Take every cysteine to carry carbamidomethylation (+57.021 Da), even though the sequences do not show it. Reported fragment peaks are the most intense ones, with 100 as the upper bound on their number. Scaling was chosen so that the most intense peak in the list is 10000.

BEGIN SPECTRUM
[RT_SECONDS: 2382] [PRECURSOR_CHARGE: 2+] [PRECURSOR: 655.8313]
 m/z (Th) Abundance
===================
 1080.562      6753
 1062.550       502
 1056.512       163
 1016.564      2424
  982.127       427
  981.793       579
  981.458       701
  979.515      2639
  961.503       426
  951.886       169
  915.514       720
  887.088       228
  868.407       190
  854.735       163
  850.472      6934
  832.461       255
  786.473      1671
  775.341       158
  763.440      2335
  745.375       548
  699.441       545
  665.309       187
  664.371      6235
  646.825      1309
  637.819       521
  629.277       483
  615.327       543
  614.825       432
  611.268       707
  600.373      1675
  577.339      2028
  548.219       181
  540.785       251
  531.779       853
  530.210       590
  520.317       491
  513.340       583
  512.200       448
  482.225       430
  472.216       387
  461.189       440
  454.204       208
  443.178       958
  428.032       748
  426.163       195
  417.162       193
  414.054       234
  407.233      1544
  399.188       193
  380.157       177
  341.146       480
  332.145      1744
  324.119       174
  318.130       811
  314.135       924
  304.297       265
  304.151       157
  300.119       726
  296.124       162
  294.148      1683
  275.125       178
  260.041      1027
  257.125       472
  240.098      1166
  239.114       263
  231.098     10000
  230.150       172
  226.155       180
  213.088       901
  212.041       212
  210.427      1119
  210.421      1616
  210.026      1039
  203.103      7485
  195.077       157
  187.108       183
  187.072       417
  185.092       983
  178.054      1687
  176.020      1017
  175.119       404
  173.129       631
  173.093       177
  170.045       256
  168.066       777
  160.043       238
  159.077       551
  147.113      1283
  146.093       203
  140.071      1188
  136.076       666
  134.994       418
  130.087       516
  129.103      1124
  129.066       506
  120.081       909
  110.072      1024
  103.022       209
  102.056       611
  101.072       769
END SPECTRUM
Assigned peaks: 147.113 y1 +K; 294.148 y2 +M(ox); 407.233 y3 +L; 520.317 y4 +L; 577.339 y5 +G; 664.371 y6 +S; 763.440 y7 +V; 850.472 y8 +S; 979.515 y9 +E; 1080.562 y10 +T; 540.785 y10²⁺; 231.098 b2 +TE; 332.145 b3 +T; 461.189 b4 +E; 548.219 b5 +S; 129.103 y1-H2O; 130.087 y1-NH3; 230.150 y2-CH4SO; 513.340 y5-CH4SO; 600.373 y6-CH4SO; 699.441 y7-CH4SO; 786.473 y8-CH4SO; 832.461 y8-H2O; 915.514 y9-CH4SO; 961.503 y9-H2O; 1016.564 y10-CH4SO; 1062.550 y10-H2O; 531.779 y10-H2O²⁺; 213.088 b2-H2O; 314.135 b3-H2O; 443.178 b4-H2O; 530.210 b5-H2O; 629.277 b6-H2O; 203.103 a2; 304.151 a3; 646.825 parent-H2O²⁺; 187.108 internal SV; 300.119 internal TES-H2O; 318.130 internal TES; 102.056 imm(E)
Assignment: TETESVSGLLM(ox)K (prob. 0.99)
Molecular formula: C54H95N13O22S
Calculated monoisotopic mass: 1309.6435 Da
Error: +3.4 ppm
Neutral mass: 1309.648 Da

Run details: The origin of the sample is Homo sapiens. Conditions of this sample: strain: U2OS; material: cells; method: Q Exactive HF; fraction: F2. For digestion, trypsin was used. Fragmentation type: HCD.